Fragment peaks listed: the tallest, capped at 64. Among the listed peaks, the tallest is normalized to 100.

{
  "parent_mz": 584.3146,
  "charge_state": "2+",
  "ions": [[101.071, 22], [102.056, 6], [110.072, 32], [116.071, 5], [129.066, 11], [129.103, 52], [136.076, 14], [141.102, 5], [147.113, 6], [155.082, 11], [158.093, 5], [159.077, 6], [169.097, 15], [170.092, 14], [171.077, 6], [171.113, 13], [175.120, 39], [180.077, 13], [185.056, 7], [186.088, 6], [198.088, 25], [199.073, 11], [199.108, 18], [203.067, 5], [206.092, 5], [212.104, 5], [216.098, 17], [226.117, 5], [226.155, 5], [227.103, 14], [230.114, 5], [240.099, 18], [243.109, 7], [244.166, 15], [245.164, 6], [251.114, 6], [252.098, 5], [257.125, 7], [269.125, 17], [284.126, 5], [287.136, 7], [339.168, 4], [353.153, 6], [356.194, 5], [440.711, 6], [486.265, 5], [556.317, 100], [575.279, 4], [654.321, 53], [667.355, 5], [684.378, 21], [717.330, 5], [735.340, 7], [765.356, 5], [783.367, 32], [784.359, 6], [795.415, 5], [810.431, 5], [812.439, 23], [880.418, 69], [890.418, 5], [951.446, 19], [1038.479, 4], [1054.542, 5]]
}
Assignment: LGGQQQPGQVR
Confidence: 99%
Could also be: -
Modified residues: none; Elemental formula: C48H82N18O16; Calculated monoisotopic mass: 1166.6156 Da; Error: -0.8 ppm; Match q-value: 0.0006; Precursor neutral mass: 1166.615 Da; Stretches of unproven order: G3-Q4, P7-V10
Identified fragments: imm(Q) at 101.071, y1-NH3 at 158.093, b2 at 171.113, y1 at 175.120, int(GGQ) at 243.109, b4-NH3 at 339.168, b4 at 356.194, y5 at 556.317, y6-NH3 at 667.355, y6 at 684.378, y7-NH3 at 795.415, y7 at 812.439, y10 at 1054.542

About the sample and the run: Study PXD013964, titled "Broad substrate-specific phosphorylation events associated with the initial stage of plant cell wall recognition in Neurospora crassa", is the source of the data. This sample is of Neurospora crassa origin. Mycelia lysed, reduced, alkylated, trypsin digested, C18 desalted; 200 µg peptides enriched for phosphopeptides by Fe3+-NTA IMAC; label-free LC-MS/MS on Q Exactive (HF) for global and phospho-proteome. Experimental condition: strain: FGSC 2489; genotype: wild type; medium: Vogel's salts, pre-grown on 2% sucrose; treatment: cellobiose; dose: 0.5%; time: 2 minute. Protease for the digest: trypsin.